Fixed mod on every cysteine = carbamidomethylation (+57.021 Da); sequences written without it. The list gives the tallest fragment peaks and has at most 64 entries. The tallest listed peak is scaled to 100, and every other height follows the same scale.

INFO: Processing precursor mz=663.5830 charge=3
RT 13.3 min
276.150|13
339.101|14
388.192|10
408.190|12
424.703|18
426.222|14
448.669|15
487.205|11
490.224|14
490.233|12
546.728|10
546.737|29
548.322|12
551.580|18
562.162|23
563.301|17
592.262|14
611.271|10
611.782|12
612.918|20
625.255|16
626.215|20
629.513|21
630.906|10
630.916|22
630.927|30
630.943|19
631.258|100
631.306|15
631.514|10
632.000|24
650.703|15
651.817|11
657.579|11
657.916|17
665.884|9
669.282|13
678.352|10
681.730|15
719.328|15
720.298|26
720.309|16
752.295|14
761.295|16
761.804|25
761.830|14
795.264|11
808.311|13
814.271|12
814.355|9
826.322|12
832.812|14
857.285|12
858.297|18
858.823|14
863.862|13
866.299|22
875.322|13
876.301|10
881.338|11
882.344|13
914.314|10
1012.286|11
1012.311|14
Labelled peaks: 630.927 precursor-H3PO4+++ | 546.737 y9++ | 562.162 b9-H2O++ | 866.299 y14-H2O++ | 626.215 b10-H2O++ | 424.703 y7++ | 657.916 precursor-NH3+++ | 720.309 y6 | 875.322 y14++ | 808.311 b14-H3PO4++ | 857.285 b14++ | 826.322 y14-H3PO4++ | 1012.286 b8 | 657.579 precursor-H2O+++ | 914.314 b8-H3PO4 | 611.271 y10++
Candidate: (-17.03)-QKMDS(+79.97)DEDEKEGEEEK - 90%
Theoretical neutral mass: 1987.7242 Da; Intensity explained: 26%; From protein: Protein IWS1 homolog (IWS1, Q96ST2); Order not fixed by the main ion series: Q1-K2, M3-D6, E11-E14, E15-K16

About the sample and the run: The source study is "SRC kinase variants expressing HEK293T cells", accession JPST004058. Sample species: Homo sapiens. Sample conditions: strain: HEK293T; material: cell lysate; extract: TiO2 phosphopeptide enrichment; genotype: GFP only (control). The protein sample was treated with trypsin for digestion.